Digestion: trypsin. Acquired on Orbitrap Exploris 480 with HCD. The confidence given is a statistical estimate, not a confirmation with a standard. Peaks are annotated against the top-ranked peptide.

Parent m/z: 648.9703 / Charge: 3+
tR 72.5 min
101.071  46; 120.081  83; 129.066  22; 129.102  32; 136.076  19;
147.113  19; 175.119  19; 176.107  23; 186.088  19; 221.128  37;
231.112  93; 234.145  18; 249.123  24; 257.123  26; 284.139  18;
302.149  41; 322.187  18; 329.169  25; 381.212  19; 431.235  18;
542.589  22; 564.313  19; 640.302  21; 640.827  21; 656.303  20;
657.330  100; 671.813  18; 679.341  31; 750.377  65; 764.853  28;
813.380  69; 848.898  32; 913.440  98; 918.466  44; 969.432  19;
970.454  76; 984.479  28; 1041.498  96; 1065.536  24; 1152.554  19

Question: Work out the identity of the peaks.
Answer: y1 (175.119) | y4 (431.235) | y6 (657.330) | y6^2 (329.169) | y9 (970.454) | y12^2 (671.813) | y13^2 (764.853) | y14^2 (813.380) | y14^3 (542.589) | y15^2 (848.898) | b2 (249.123) | y6-NH3 (640.302) | b2-H2O (231.112) | b3-H2O (302.149) | a2 (221.128) | AN internal (186.088) | AAN internal (257.123) | PW internal (284.139) | PWEDK internal (656.303) | immonium F (120.081)

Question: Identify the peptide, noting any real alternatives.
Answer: FTAPWEDKPTDPEAANR
Probability: 90%